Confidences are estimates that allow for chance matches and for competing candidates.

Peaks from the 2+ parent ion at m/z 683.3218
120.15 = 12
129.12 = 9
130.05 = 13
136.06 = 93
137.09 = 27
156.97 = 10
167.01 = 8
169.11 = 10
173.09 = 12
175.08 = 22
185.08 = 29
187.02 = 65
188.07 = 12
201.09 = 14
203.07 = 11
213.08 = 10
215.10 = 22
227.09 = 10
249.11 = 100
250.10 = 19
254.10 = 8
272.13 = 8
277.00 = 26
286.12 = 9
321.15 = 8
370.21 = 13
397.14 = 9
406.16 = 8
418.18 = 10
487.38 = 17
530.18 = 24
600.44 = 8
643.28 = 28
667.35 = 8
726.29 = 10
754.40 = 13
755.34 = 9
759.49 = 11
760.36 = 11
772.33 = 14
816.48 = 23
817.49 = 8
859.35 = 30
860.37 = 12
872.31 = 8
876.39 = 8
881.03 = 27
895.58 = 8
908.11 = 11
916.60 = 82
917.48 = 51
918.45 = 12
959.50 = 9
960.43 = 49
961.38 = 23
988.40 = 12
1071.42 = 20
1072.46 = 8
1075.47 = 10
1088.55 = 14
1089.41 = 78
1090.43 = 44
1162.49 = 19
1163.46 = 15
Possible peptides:
- YIETSELC(+57.02)GGAR(+10.01), 99%
Theoretical neutral mass: 1364.6270 Da | Precursor mass error: +1.5 ppm | Bonds covered: 8 of 11 | From protein: Dynamin-1-like protein (DNM1L, O00429) | Organism: Homo sapiens | Neutral mass: 1364.629 Da | Residues the ladder does not order: Y1-I2, G9-A11
Explained peaks: 167.01 (y1-H2O), 185.08 (y1), 249.11 (a2), 277.00 (b2), 370.21 (y4), 406.16 (b3), 530.18 (y5), 643.28 (y6), 772.33 (y7), 859.35 (y8), 860.37 (y8 isotope), 960.43 (y9), 961.38 (y9 isotope), 1071.42 (y10-H2O), 1089.41 (y10), 1090.43 (y10 isotope)

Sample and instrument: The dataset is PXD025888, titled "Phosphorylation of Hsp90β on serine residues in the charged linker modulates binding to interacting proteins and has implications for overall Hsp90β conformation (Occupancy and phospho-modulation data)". Sample origin: Homo sapiens. Instrument | Orbitrap Fusion. The fragment scans are low resolution (about ±0.5 m/z).